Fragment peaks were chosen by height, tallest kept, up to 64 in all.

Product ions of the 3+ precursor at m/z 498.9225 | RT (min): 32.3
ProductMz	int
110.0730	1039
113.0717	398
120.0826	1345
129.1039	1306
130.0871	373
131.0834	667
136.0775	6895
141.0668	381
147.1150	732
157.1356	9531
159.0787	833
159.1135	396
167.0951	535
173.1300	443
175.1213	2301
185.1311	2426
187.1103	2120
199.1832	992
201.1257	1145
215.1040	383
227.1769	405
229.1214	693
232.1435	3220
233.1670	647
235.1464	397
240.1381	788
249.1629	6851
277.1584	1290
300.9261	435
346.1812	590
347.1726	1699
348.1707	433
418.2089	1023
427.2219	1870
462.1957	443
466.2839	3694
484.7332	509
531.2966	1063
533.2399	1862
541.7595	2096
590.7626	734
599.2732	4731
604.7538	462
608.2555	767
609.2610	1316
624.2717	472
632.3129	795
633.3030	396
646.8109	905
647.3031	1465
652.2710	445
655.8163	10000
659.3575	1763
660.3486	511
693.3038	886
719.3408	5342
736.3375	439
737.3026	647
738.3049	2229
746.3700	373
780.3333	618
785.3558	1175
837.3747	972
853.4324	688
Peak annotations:
ion	m/z
y(1) +R	175.1213
y(3) +NE	418.2089
y(4) +I	531.2966
y(5) +Q	659.3575
y(6) +H[+57.0215]	853.4324
y(6)++	427.2219
y(7)++ +D	484.7332
y(8)++ +N	541.7595
y(9)++ +D	599.2732
y(10)++ +L	655.8163
b(2) +AI	185.1311
y(8)-NH3++	533.2399
y(9)-NH3++	590.7626
y(10)-H2O++	646.8109
y(10)-NH3++	647.3031
a(2)	157.1356
int IL-CO	199.1832
int LD-CO	201.1257
int IL	227.1769
int LD	229.1214
immonium H	110.0730
Top hit: AILDNDH[+57.0215]QINER
P(correct): 90%
Next best: none
PTMs: carbamidomethylation on H7
Molecular formula: C61H99N21O23
Monoisotopic mass: 1493.7223 Da
Error: +15.6 ppm
Bonds covered: 9 of 11
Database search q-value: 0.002
Observed mass: 1493.746 Da

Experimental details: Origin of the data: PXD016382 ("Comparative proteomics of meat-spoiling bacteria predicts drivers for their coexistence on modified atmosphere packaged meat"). Sample details: material: bacterial cells; medium: meat simulation medium; time: exponential growth phase. The enzyme used for digestion was trypsin. Spectra from Q Exactive HF-X, fragmentation method HCD.